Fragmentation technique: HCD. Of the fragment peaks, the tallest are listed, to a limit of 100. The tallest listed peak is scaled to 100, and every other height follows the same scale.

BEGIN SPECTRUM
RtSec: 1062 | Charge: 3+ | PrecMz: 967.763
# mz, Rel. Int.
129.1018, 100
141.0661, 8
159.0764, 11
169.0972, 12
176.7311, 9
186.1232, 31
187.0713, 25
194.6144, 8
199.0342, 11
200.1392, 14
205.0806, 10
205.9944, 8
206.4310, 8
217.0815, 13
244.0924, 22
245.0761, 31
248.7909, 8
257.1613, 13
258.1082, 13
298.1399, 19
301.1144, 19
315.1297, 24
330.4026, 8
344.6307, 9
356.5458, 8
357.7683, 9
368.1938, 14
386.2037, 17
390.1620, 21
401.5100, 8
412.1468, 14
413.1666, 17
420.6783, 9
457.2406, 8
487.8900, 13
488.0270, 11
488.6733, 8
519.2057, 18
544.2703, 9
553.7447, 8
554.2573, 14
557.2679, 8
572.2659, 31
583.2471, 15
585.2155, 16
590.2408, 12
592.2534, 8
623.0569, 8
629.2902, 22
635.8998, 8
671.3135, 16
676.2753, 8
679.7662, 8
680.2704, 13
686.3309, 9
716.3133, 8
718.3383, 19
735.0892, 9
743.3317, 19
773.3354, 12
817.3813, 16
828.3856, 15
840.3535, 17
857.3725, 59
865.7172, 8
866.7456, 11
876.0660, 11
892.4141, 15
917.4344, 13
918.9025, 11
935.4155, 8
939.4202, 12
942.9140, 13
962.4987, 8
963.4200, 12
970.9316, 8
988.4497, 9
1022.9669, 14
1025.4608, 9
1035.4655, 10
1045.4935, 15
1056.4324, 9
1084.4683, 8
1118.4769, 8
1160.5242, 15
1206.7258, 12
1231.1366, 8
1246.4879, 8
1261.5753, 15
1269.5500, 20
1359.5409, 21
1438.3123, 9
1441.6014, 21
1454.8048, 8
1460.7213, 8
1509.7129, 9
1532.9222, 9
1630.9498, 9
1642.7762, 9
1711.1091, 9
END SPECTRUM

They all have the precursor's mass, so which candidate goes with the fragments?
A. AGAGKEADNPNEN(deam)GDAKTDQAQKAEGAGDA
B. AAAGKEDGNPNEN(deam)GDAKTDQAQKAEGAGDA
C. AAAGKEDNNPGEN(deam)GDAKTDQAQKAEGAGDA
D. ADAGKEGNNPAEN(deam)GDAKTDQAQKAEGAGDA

(D)

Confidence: 99%
Fragment annotation:
159.0764	a2
187.0713	b2
205.0806	y2
244.0924	y3-H2O
257.1613	int. AGK
258.1082	b3
298.1399	int. PAE
301.1144	int. EGN
315.1297	b4
386.2037	int. AGKE
390.1620	y5
413.1666	int. PAEN(deam)
420.6783	b9-NH3 2+
457.2406	int. QKAE
519.2057	y6
544.2703	a6
554.2573	b6-H2O
572.2659	b6
585.2155	int. PAEN(deam)GD
590.2408	y7
629.2902	b7
686.3309	y14-H2O 2+
718.3383	y8
743.3317	b8
828.3856	y9-H2O
840.3535	b9-NH3
857.3725	b9
917.4344	y10
1022.9669	y21 2+
1025.4608	b11
1045.4935	y11
1160.5242	y12
1261.5753	y13
1269.5500	b13
1441.6014	b15
1460.7213	y15